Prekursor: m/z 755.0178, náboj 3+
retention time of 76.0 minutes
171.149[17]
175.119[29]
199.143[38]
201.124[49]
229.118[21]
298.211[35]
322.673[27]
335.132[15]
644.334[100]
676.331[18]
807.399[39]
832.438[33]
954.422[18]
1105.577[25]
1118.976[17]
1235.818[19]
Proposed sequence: DLYGNIVMSGGTTM(+15.99)YPGISDR 0.80; DLYGNIVM(+15.99)SGGTTMYPGISDR 0.10
Protein match: Actin, gamma (ASPBRDRAFT_46489, A0A1L9UBY1)
Location: 292-312
Fragment annotation, assuming the first: 644.334 = y6; 201.124 = a2; 807.399 = y7; 175.119 = y1; 322.673 = y6(2+); 229.118 = b2; 676.331 = b6; 335.132 = internal-YGN

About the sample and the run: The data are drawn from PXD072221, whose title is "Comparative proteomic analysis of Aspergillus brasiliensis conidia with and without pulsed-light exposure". The sample was sourced from Aspergillus brasiliensis CBS 101740. Conditions of this sample: strain: CBS 101740; material: conidia; treatment: pulsed light; dose: 1.24 J/cm2. The protein sample was treated with trypsin for digestion. Instrument of acquisition: Q Exactive HF.